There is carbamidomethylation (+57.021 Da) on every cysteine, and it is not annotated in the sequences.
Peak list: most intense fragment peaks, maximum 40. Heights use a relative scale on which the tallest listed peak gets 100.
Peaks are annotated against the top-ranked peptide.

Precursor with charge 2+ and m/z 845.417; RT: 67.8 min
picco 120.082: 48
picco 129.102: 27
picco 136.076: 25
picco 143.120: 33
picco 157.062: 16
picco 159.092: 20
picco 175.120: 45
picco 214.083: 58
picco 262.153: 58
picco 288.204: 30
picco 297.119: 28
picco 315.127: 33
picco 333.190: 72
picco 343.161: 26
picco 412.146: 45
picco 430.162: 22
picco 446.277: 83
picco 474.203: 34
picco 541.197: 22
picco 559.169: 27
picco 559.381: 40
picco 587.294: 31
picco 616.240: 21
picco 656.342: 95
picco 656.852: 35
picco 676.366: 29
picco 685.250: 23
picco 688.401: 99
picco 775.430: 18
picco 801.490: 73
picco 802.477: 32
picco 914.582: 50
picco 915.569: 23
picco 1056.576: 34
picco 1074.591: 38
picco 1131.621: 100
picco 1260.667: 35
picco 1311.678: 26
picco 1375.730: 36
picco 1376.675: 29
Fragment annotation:
175.120	y(1) +R
262.153	y(2) +S
333.190	y(3) +A
446.277	y(4) +L
688.401	y(6) +EI
801.490	y(7) +I
914.582	y(8) +L
1074.591	y(9) +C
1131.621	y(10) +G
1260.667	y(11) +E
157.062	b(2) +[+27.9949]-GA
214.083	b(3) +G
315.127	b(4) +T
430.162	b(5) +D
1056.576	y(9)-H2O
297.119	b(4)-H2O
412.146	b(5)-H2O
541.197	b(6)-H2O
Ranking:
* [+27.9949]-GAGTDEGCLIEILASR, high
Theoretical neutral mass: 1688.8040 Da; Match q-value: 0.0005; Observed mass: 1688.819 Da

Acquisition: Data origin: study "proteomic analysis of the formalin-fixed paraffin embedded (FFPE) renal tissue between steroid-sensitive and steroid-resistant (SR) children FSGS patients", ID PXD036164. Sample from Homo sapiens. Pediatric focal segmental glomerulosclerosis patients were compared by steroid response to find proteins and pathways linked to steroid resistance. Formalin-fixed paraffin-embedded renal biopsies from steroid-sensitive and steroid-resistant patients were profiled by label-free LC-MS/MS proteomics. Conditions of this sample: material: kidney biopsy, formalin-fixed paraffin-embedded; clinical group: focal segmental glomerulosclerosis (children). The protease used was trypsin. Recorded with HCD fragmentation (instrument: Q Exactive HF).